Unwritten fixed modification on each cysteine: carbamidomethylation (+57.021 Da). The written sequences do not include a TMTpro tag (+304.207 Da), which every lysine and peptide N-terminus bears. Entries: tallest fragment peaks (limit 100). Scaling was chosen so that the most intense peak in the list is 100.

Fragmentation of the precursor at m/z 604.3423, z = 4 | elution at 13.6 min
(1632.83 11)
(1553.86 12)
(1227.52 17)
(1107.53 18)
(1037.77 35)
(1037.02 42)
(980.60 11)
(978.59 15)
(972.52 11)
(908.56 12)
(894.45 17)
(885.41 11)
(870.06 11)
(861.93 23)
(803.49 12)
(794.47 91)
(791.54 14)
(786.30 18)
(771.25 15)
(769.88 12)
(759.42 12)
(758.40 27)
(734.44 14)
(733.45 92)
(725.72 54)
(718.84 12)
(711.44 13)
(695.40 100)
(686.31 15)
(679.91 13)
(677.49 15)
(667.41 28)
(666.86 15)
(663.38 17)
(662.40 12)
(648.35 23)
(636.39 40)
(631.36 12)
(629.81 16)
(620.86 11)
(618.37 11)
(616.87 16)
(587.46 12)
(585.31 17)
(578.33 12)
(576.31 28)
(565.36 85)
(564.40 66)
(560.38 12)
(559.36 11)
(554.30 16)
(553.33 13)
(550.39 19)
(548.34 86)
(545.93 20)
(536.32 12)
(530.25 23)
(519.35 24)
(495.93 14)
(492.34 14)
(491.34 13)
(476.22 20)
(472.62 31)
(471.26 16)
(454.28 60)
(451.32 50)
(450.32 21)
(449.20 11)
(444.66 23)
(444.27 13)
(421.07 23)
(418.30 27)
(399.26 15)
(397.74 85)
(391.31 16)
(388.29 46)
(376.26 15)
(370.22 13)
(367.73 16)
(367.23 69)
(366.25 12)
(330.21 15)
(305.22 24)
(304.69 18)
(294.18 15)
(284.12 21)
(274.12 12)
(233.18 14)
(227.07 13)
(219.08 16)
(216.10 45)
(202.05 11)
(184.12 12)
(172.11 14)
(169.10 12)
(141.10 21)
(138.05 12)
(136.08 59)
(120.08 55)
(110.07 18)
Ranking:
* TAAFVLAM[+15.9949]LSQVEPANK (secure)
Monoisotopic mass: 2413.3536 Da
Error: -5.6 ppm
Intensity explained: 29%
Bond coverage: 8 of 16
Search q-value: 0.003
Source protein: ATP-dependent RNA helicase DDX19B (DDX19B, Q9UMR2)
Position in protein: 145-161
Residues whose order the peaks leave open: T1-A3, L6-A7, M8-E13
Ion assignments:
- 120.08: imm(F)
- 367.23: y4^2+
- 451.32: y1
- 548.34: b3
- 565.36: y2
- 636.39: y3
- 667.41: a4
- 695.40: b4
- 733.45: y4
- 794.47: b5
- 978.59: b7

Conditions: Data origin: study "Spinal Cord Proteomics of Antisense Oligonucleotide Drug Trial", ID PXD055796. The sample derives from Homo sapiens. The sample was digested using trypsin. Spectra were acquired by HCD fragmentation; the instrument was Orbitrap Astral.